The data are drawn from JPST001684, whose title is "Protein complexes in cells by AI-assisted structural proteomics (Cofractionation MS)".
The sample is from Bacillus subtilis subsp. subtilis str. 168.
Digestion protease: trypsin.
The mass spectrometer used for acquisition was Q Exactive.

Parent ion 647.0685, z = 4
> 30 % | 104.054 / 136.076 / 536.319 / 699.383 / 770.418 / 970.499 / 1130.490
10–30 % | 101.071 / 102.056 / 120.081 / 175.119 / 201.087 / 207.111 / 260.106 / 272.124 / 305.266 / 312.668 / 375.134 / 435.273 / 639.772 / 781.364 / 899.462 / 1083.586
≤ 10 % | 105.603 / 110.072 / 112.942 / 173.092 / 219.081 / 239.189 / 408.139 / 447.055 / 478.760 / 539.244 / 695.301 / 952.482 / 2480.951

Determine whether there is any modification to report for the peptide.
Negative.

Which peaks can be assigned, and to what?
y1 +R 175.119; y3 +FL 435.273; y4 +T 536.319; y5 +Y 699.383; y6 +A 770.418; y7 +E 899.462; y8 +A 970.499; y9 +I 1083.586; b5 539.244; b7 +IE 781.364; b10 +YAD 1130.490; b12 2+ +MQ 695.301; y8-H2O 952.482; internal-AE-CO 173.092; internal-AE 201.087; internal-MQ 260.106; internal-AEA 272.124; internal-DMQ 375.134; immonium Q 101.071; immonium E 102.056; immonium M 104.054; immonium H 110.072; immonium F 120.081; immonium Y 136.076

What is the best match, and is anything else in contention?
MVHNGIEYADMQLIAEAYTFLR
Estimated confidence: secure

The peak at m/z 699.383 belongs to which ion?
What appears at m/z 699.383 is y5, namely the last 5 residues (YTFLR), charge 1+.

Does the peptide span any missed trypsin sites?
Missed cleavages: none.

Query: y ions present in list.
y1, y3, y4, y5, y6, y7, y8 and y9.

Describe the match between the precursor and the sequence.
m/z calculated: 647.0686. Resulting error: -0.2 ppm.